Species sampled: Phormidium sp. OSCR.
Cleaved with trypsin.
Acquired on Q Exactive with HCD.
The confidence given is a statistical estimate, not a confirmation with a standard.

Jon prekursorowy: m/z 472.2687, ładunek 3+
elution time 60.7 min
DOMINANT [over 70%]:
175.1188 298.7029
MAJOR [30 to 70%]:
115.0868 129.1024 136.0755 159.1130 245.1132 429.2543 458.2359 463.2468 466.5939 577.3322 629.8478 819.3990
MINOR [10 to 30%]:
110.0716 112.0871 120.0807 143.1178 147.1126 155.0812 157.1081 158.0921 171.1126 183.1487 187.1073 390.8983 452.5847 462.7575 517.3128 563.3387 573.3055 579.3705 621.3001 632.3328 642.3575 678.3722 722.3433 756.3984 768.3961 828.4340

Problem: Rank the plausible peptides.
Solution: RLLGRPTYGRPE (0.99)

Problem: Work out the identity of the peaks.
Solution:
y2	245.1132
y4	458.2359
y5	621.3001
y6	722.3433
y7	819.3990
y10(2+)	573.3055
y11(2+)	629.8478
b5(2+)	298.7029
b5-NH3	579.3705
b10-NH3(2+)	577.3322
precursor-NH3(3+)	466.5939
immonium R-NH3	112.0871
immonium Y	136.0755

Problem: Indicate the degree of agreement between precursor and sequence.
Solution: Theoretical m/z 472.2686; mass error +0.1 ppm.